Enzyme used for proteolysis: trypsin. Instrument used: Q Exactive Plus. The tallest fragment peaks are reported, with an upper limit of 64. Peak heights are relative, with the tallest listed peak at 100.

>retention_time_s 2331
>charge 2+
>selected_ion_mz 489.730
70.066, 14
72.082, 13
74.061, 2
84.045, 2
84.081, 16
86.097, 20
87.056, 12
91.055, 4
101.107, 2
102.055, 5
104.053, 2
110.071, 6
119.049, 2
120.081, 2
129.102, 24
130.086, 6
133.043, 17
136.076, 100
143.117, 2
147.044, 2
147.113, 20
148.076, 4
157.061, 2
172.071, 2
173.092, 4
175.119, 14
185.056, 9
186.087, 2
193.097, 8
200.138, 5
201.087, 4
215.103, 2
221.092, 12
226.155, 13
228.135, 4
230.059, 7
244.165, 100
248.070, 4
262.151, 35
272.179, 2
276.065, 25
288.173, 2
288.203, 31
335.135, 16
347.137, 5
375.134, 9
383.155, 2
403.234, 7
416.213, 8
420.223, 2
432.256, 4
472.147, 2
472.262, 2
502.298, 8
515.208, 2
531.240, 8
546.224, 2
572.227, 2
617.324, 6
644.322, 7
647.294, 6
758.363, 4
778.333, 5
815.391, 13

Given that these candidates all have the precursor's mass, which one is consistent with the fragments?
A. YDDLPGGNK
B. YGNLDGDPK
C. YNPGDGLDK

Select B (YGNLDGDPK). Matched b and y ion counts: 2 for A, 9 for B and 2 for C.

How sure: 99%
Interpreted peaks:
70.066 → P immonium
84.081 → K-NH3 immonium
86.097 → L/I immonium
87.056 → N immonium
101.107 → K immonium
129.102 → y1-H2O
130.086 → y1-NH3
136.076 → Y immonium
147.113 → y1
172.071 → internal GN
193.097 → a2
200.138 → internal NL-CO
221.092 → b2
226.155 → y2-H2O
228.135 → internal NL
244.165 → y2
335.135 → b3
416.213 → y4
531.240 → y5
546.224 → b5-NH3
644.322 → y6
758.363 → y7
815.391 → y8